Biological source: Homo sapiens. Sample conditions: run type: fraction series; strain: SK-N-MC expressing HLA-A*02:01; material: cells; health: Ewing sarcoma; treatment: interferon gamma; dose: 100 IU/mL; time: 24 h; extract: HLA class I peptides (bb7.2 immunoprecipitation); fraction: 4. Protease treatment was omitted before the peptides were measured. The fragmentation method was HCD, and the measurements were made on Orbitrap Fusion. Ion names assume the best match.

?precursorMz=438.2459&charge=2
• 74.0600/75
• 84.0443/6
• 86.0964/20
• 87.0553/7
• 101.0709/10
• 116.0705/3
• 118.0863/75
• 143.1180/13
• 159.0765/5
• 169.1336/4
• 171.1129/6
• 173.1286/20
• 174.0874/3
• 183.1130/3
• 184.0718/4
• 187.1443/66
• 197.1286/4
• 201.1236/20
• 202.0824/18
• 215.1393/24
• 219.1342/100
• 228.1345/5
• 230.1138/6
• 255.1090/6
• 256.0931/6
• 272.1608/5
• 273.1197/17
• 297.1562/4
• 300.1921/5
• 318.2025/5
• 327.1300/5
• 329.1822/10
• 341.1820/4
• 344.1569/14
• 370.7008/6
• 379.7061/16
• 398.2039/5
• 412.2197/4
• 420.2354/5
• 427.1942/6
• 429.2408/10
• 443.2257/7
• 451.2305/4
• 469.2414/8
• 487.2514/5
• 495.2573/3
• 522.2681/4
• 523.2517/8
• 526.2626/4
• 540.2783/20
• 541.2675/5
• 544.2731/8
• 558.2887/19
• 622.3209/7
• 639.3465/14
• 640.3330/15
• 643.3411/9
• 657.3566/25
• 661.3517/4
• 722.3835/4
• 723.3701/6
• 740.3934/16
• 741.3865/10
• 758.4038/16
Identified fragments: {"a1": 74.0600, "imm(L/I)": 86.0964, "imm(N)": 87.0553, "y1": 118.0863, "AV-CO internal": 143.1180, "SA internal": 159.0765, "AV internal": 171.1129, "NS-CO internal": 174.0874, "NS-H2O internal": 184.0718, "a2": 187.1443, "b2-H2O": 197.1286, "y2-H2O": 201.1236, "NS internal": 202.0824, "b2": 215.1393, "y2": 219.1342, "LN internal": 228.1345, "SAA internal": 230.1138, "NSA-H2O internal": 255.1090, "AVT internal": 272.1608, "NSA internal": 273.1197, "y3-H2O": 300.1921, "y3": 318.2025, "b3": 329.1822, "NSAA internal": 344.1569, "b4-H2O": 398.2039, "precursor-H2O(2+)": 429.2408, "b5-H2O": 469.2414, "b5": 487.2514, "b6-H2O": 540.2783, "b6-NH3": 541.2675, "b6": 558.2887, "b7-H2O": 639.3465, "b7-NH3": 640.3330, "y7-H2O": 643.3411, "b7": 657.3566, "y7": 661.3517, "b8-H2O": 740.3934, "b8": 758.4038}
ID: TLNSAAVTV - confident, 99%
PTMs: none
Theoretical neutral mass: 874.4760 Da
Precursor mass error: +1.4 ppm
Intensity explained: 81%
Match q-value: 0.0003
From protein: Nuclear receptor-binding protein (NRBP1, Q9UHY1)
Residues: 525-533
Precursor neutral mass: 874.477 Da
Order taken from the database: T1-L2, S4-A5